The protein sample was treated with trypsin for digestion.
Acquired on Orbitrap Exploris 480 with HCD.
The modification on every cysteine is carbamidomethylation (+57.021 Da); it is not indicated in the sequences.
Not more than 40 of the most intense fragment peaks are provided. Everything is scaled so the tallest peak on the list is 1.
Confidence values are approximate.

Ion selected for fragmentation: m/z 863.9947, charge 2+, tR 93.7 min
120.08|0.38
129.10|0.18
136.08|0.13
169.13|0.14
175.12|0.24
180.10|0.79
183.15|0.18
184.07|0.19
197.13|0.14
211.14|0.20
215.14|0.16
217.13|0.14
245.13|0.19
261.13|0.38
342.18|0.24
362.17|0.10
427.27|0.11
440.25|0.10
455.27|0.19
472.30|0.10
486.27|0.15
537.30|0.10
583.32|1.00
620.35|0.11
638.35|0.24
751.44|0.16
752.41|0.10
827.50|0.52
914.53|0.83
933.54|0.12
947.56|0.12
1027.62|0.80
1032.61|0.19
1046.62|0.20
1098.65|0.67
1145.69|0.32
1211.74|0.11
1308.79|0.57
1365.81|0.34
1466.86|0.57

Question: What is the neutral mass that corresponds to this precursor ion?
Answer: The neutral mass is 1725.975 Da, from (m/z − 1.00728) × 2.

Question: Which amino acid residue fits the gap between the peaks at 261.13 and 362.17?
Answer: A difference of 101.04 is observed; it matches threonine (T), residue mass 101.05.

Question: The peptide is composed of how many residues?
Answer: Residues: 16.

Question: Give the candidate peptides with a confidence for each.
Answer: {"IM(ox)TGPLALSPLESLLR": "very strong, 99%"}

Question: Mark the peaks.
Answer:
y1: 175.12
int PL-CO: 183.15
b2-CH4SO: 197.13
int PL: 211.14
b2: 261.13
b3: 362.17
y7: 827.50
y8: 914.53
b10-CH4SO: 933.54
y9: 1027.62
b11-CH4SO: 1046.62
y10: 1098.65
y11: 1211.74
y12: 1308.79
y13: 1365.81
y14: 1466.86

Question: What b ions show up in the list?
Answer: b2 and b3.

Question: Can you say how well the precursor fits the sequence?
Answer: The calculated m/z is 863.9922, so the error is +2.9 ppm.

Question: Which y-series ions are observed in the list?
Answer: y1, y7, y8, y9, y10, y11, y12, y13 and y14.

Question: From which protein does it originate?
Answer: Sugar phosphate transporter domain-containing protein (SEUCBS140593_008429, A0ABP0CM26, Sporothrix eucalyptigena), residues 222 to 237; number of other genes with the same peptide: 2.